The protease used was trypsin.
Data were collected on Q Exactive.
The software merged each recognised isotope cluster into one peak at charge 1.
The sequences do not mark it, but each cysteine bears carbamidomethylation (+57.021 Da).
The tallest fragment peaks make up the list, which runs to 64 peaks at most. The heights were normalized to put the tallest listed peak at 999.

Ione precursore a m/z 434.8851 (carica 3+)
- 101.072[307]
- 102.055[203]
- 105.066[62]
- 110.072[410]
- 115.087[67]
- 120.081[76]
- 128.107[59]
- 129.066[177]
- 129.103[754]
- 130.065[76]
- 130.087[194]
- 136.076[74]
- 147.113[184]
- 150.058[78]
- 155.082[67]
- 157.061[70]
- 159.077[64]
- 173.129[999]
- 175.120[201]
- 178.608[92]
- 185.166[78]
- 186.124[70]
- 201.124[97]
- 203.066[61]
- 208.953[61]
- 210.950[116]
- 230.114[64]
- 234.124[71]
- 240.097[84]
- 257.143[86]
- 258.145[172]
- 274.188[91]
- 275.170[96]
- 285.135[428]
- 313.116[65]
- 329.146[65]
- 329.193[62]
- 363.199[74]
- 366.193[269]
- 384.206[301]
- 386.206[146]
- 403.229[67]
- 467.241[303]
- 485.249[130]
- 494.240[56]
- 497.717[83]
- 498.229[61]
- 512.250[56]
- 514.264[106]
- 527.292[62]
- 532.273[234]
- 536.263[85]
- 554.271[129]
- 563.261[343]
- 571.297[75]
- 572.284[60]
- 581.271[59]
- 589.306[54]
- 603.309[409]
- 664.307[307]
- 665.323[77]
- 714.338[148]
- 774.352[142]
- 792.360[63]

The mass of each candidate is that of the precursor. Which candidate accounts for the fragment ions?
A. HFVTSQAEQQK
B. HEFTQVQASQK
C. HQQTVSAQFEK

Answer: A
Matched b and y fragment ions: 10 for A, 2 for B and 1 for C.

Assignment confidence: very strong
Explained peaks: 173.129 is VT-CO internal, 129.103 is y1-H2O, 285.135 is b2, 110.072 is Imm-H, 603.309 is y5, 101.072 is Imm-Q, 467.241 is b4-H2O, 384.206 is b3, 366.193 is y6²⁺, 532.273 is y4, 102.055 is Imm-E, 130.087 is y1-NH3, 147.113 is y1, 258.145 is y2-NH3, 714.338 is y6-NH3, 386.206 is y3-NH3, 485.249 is b4, 554.271 is b5-H2O, 514.264 is y4-H2O, 201.124 is VT internal, 275.170 is y2, 257.143 is a2, 120.081 is Imm-F, 234.124 is b4-H2O²⁺, 403.229 is y3, 329.146 is QAE internal, 572.284 is b5